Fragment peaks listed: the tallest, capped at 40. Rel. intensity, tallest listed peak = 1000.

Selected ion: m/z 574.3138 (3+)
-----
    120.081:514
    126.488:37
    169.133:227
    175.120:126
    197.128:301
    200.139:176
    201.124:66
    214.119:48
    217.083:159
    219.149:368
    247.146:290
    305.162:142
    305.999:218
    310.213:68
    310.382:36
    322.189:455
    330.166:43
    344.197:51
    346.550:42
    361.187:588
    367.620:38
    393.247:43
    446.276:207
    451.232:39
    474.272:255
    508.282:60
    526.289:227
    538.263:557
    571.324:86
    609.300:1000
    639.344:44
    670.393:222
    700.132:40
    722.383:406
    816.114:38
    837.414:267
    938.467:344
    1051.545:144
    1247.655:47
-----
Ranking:
1. FVNIPVITDIASEFR (prob. 99%)
Modified residues: none
Share of listed intensity explained: 89%
Measured neutral mass: 1719.920 Da
What each peak is:
m/z 120.081: immonium F
m/z 169.133: internal-PV-CO
m/z 175.120: y1
m/z 197.128: internal-PV
m/z 214.119: internal-VN
m/z 217.083: internal-TD
m/z 219.149: a2
m/z 247.146: b2
m/z 305.162: y2-NH3
m/z 310.213: internal-IPV
m/z 322.189: y2
m/z 330.166: internal-ITD
m/z 361.187: b3
m/z 446.276: a4
m/z 451.232: y3
m/z 474.272: b4
m/z 526.289: internal-PVITD
m/z 538.263: y4
m/z 571.324: b5
m/z 609.300: y5
m/z 670.393: b6
m/z 722.383: y6
m/z 837.414: y7
m/z 938.467: y8
m/z 1051.545: y9
m/z 1247.655: y11

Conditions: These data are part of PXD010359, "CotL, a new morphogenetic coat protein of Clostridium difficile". Taxonomy: Clostridioides difficile 630. Recorded for this sample: strain: 630; material: spores; extract: total spore proteins, urea 8 M. The protease used was trypsin. Data were collected with HCD fragmentation on Q Exactive HF.